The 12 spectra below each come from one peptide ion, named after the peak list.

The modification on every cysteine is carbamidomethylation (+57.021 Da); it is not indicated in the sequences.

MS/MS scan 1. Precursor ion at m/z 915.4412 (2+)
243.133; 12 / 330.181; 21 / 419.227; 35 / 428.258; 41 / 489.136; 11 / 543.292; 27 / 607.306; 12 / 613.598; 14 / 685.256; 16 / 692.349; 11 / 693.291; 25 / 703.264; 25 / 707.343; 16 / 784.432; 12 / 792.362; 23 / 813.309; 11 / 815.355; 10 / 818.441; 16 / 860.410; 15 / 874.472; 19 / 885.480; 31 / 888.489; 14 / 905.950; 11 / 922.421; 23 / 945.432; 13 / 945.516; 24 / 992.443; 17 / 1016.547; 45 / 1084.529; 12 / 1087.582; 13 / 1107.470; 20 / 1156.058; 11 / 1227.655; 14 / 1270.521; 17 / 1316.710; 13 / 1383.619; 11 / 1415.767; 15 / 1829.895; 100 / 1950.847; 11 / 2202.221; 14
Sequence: FLSVIYDAEVCAASER
Posterior probability: 0.90
Also possible: none found
Molecular formula: C80H124N20O27S | Intensity explained: 17% | Species: Mus musculus | Order taken from the database: F1-V4, A8-E9, C11-R16
Fragment assignments: [(330.181, "b3-H2O"), (693.291, "y6"), (792.362, "y7"), (992.443, "y9"), (1107.470, "y10"), (1270.521, "y11"), (1383.619, "y12")]

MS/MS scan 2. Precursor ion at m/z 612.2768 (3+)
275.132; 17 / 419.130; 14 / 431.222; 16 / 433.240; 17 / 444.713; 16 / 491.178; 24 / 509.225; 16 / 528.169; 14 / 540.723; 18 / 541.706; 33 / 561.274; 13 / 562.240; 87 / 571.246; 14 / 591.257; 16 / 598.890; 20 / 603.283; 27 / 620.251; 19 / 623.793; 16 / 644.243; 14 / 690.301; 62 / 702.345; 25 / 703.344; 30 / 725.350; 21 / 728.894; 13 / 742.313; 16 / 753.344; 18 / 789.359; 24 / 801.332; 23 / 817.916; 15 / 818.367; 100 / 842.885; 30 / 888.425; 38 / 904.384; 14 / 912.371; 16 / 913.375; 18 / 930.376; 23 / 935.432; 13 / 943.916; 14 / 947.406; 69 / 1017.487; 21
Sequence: VKDMDLWEQQEEER
Posterior probability: 0.90
Also possible: none found
Molecular formula: C77H119N21O29S | Intensity explained: 49% | Species: Mus musculus | Order taken from the database: V1-D5, E11-R14
Fragment assignments: [(444.713, "b7^2"), (562.240, "y4"), (571.246, "b5-H2O"), (623.793, "y9^2"), (690.301, "y5"), (702.345, "b6"), (801.332, "y6-NH3"), (818.367, "y6"), (888.425, "b7"), (930.376, "y7-NH3"), (947.406, "y7"), (1017.487, "b8")]

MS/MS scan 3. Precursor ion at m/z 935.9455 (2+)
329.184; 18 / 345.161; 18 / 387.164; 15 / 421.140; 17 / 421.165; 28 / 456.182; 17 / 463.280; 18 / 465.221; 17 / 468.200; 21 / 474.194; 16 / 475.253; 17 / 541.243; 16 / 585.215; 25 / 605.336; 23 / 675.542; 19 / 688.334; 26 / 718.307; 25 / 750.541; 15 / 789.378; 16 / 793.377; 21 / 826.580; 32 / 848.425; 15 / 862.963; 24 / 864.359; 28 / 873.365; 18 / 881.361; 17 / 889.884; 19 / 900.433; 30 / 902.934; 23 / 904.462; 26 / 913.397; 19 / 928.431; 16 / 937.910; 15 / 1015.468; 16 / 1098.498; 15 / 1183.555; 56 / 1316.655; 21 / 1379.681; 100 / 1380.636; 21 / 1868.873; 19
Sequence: SEFGAPVTFSDQNASSVK
Posterior probability: 0.90
Also possible: none found
Molecular formula: C81H123N21O30 | Intensity explained: 30% | Species: Mus musculus | Order taken from the database: S1-G4, P6-V7, F9-S10, D11-Q12, N13-K18
Fragment assignments: [(421.165, "b4"), (474.194, "b5-H2O"), (605.336, "y6"), (688.334, "b7"), (789.378, "b8"), (848.425, "y8"), (1183.555, "y11"), (1379.681, "y13")]

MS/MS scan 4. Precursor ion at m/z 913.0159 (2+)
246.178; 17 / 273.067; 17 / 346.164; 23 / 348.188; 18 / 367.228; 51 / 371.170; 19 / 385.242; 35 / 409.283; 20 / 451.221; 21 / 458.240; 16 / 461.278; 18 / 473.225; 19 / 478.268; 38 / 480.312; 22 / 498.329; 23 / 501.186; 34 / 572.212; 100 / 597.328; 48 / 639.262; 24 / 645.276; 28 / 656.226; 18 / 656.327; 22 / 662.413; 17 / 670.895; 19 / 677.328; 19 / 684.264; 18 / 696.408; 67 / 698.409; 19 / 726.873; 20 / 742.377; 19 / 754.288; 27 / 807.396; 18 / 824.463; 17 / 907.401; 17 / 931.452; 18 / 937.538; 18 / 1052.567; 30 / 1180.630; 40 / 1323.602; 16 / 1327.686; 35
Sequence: LLASLFQDLQVEALHK
Posterior probability: 0.99
Also possible: none found
Molecular formula: C84H137N21O24 | Intensity explained: 38% | Species: Mus musculus | Order taken from the database: L1-S4, E12-K16
Fragment assignments: [(348.188, "internal-SLF"), (367.228, "b4-H2O"), (385.242, "b4"), (480.312, "b5-H2O"), (498.329, "b5"), (597.328, "y5"), (696.408, "y6"), (824.463, "y7"), (937.538, "y8"), (1052.567, "y9"), (1180.630, "y10"), (1327.686, "y11")]

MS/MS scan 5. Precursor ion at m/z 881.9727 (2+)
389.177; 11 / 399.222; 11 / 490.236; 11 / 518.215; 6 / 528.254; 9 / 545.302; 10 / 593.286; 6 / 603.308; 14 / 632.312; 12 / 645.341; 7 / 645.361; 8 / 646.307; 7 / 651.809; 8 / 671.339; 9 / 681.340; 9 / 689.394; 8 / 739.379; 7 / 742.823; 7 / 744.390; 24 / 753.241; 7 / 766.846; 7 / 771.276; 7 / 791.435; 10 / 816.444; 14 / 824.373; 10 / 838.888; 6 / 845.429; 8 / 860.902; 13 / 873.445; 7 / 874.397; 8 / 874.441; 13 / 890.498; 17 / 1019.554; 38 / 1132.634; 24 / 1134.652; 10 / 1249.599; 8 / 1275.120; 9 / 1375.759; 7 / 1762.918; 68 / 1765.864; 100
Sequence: MKEEIIEVFVQELR
Posterior probability: 0.90
Also possible: none found
Molecular formula: C79H131N19O24S | Intensity explained: 28% | Species: Mus musculus | Order taken from the database: K2-E3, F9-V10, Q11-R14
Fragment assignments: [(389.177, "b3"), (518.215, "b4"), (545.302, "y4"), (744.390, "b6"), (791.435, "y6"), (816.444, "y13^2"), (873.445, "b7"), (890.498, "y7"), (1019.554, "y8"), (1132.634, "y9")]

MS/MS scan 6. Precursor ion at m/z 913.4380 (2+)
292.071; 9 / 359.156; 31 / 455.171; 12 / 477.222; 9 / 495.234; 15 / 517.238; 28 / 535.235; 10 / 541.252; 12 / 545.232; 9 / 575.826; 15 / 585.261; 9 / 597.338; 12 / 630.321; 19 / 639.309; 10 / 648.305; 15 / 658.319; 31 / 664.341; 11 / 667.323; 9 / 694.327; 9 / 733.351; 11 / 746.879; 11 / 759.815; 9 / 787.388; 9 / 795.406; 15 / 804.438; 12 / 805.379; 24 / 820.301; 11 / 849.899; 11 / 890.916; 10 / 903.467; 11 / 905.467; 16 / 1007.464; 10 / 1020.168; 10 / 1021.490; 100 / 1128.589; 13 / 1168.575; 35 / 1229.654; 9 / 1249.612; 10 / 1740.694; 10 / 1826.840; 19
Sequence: TQEWLFPETTANFNK
Posterior probability: 0.90
Also possible: none found
Molecular formula: C84H120N20O26 | Intensity explained: 47% | Species: Mus musculus | Order taken from the database: T1-E3, P7-E8, T9-K15
Fragment assignments: [(359.156, "b3"), (517.238, "a4"), (545.232, "b4"), (630.321, "a5"), (658.319, "b5"), (787.388, "b6-H2O"), (795.406, "y7"), (805.379, "b6"), (1021.490, "y9"), (1168.575, "y10")]

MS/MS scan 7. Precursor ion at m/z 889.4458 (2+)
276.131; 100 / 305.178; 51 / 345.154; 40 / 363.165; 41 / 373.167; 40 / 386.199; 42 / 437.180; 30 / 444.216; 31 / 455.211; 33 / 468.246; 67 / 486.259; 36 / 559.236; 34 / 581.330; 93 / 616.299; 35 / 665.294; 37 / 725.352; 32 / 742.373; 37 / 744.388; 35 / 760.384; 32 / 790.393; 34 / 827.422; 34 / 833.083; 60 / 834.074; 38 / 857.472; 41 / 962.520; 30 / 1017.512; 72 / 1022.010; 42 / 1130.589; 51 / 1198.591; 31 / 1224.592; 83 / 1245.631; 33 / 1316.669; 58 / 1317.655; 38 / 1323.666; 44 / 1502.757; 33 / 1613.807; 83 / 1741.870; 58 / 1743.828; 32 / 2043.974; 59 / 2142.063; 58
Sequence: FQSVADLCLYLYSAK
Posterior probability: 0.99
Also possible: none found
Molecular formula: C82H124N18O24S | Intensity explained: 45% | Species: Mus musculus | Order taken from the database: F1-Q2, S13-K15
Fragment assignments: [(276.131, "b2"), (305.178, "y3"), (345.154, "b3-H2O"), (363.165, "b3"), (444.216, "b4-H2O"), (468.246, "y4"), (581.330, "y5"), (744.388, "y6"), (857.472, "y7"), (1017.512, "y8"), (1130.589, "y9"), (1245.631, "y10"), (1316.669, "y11"), (1502.757, "y13"), (1613.807, "y14-NH3")]

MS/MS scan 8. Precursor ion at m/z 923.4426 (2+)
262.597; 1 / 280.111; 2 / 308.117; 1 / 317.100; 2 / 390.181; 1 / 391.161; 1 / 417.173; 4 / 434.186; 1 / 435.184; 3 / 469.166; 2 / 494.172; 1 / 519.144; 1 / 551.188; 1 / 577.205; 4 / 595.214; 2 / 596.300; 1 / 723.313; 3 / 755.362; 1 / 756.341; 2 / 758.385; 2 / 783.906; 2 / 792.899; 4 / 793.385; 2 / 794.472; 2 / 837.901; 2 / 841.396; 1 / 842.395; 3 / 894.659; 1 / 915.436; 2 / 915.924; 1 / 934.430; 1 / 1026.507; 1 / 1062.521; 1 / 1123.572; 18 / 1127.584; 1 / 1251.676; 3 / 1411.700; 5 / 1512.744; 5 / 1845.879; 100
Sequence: FDATCKPLASTTQYSR
Posterior probability: 0.90
Also possible: none found
Molecular formula: C79H124N22O27S | Intensity explained: 81% | Species: Mus musculus | Order taken from the database: F1-A3, L8-A9, T11-R16
Fragment assignments: [(390.181, "internal-TCK"), (417.173, "b4-H2O"), (435.184, "b4"), (577.205, "b5-H2O"), (595.214, "b5"), (723.313, "b6"), (755.362, "y6"), (841.396, "y15-NH3^2"), (842.395, "y7"), (915.436, "b8-H2O"), (1026.507, "y9"), (1123.572, "y10"), (1251.676, "y11"), (1411.700, "y12"), (1512.744, "y13"), (1845.879, "precursor")]

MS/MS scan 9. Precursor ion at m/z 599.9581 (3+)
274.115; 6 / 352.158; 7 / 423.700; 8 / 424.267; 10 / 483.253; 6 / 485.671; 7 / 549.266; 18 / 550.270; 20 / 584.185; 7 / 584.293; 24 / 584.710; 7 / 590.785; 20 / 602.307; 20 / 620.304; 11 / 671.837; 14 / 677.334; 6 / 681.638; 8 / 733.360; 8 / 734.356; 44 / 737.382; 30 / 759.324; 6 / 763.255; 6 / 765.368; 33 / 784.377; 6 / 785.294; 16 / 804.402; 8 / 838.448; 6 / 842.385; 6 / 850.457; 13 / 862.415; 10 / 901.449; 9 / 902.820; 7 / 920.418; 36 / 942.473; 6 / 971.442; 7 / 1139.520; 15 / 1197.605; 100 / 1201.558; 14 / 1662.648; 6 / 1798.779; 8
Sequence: RVVCSYLGENALCEK
Posterior probability: 0.90
Also possible: none found
Molecular formula: C75H124N22O25S2 | Intensity explained: 31% | Order taken from the database: R1-S5, G8-E9, L12-K15
Fragment assignments: [(549.266, "y4"), (584.293, "b5-H2O"), (602.307, "b5"), (620.304, "y5"), (734.356, "y6"), (765.368, "b6"), (920.418, "y8")]

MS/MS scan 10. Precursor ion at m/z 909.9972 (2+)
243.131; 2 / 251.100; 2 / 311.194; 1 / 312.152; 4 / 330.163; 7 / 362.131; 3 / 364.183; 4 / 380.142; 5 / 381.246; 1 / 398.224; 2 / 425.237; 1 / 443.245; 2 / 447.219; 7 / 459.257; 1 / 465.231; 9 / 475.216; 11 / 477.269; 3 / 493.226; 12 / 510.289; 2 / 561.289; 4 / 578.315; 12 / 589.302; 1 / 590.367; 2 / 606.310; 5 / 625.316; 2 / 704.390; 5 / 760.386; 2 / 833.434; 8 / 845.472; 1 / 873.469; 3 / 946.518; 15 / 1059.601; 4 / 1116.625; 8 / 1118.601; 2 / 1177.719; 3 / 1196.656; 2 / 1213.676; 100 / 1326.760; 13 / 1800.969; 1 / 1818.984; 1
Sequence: LESYLPGILEDITSIR
Posterior probability: 0.99
Also possible: none found
Molecular formula: C82H135N19O27 | Intensity explained: 89% | Species: Mus musculus | Order taken from the database: L1-E2, D11-R16
Fragment assignments: [(243.131, "b2"), (251.100, "internal-SY"), (312.152, "b3-H2O"), (330.163, "b3"), (362.131, "internal-ESY-H2O"), (364.183, "internal-SYL"), (380.142, "internal-ESY"), (381.246, "internal-LPGI"), (459.257, "y4-NH3"), (465.231, "a4"), (475.216, "b4-H2O"), (493.226, "b4"), (510.289, "internal-PGILE"), (578.315, "a5"), (606.310, "b5"), (625.316, "internal-PGILED"), (704.390, "y6"), (760.386, "b7"), (833.434, "y7"), (845.472, "a8"), (873.469, "b8"), (946.518, "y8"), (1059.601, "y9"), (1116.625, "y10"), (1196.656, "y11-NH3"), (1213.676, "y11"), (1326.760, "y12"), (1818.984, "precursor")]

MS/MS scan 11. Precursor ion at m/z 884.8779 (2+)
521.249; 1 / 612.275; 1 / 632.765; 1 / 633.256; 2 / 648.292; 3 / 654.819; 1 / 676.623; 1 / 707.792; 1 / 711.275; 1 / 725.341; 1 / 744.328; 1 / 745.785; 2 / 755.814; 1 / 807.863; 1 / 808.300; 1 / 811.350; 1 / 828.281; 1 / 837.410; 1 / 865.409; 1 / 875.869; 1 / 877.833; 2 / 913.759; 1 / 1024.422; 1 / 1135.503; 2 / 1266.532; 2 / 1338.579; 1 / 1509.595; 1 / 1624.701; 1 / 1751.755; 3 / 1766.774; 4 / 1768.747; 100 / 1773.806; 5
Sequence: FLEDEKDEDENETR
Posterior probability: 0.90
Also possible: none found
Molecular formula: C72H109N19O33 | Intensity explained: 73% | Species: Mus musculus | Order taken from the database: L2-D4, K6-D9, E10-R14
Fragment assignments: [(632.765, "y10^2"), (648.292, "y5"), (745.785, "y12-H2O^2"), (811.350, "y13^2"), (875.869, "precursor-H2O^2"), (1135.503, "y9"), (1768.747, "precursor")]

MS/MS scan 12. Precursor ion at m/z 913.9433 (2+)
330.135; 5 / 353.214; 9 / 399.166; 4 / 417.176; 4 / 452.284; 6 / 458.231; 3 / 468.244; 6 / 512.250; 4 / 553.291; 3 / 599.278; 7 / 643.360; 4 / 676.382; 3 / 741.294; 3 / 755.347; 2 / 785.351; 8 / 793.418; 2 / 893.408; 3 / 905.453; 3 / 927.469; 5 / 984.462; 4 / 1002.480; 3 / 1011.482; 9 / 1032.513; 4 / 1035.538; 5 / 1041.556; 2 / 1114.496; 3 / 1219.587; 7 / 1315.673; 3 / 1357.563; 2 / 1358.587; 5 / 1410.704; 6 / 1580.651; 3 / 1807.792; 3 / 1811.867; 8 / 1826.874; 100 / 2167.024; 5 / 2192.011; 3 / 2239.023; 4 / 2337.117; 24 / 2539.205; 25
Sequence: GLVTVEDEQAWMASYK
Posterior probability: 0.90
Also possible: none found
Molecular formula: C81H123N19O27S | Intensity explained: 14% | Species: Mus musculus | Order taken from the database: G1-V5, E6-E8, Q9-A10, A13-K16
Fragment assignments: [(353.214, "b4-H2O"), (452.284, "b5-H2O"), (468.244, "y4"), (599.278, "y5"), (785.351, "y6"), (984.462, "y8"), (1357.563, "y11")]

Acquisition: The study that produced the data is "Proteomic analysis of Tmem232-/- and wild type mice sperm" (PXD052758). Species: Mus musculus. Proteins were proteolysed with trypsin. Data acquired on timsTOF Pro. Fragment m/z values are singly charged equivalents where a charge could be assigned, and as recorded otherwise.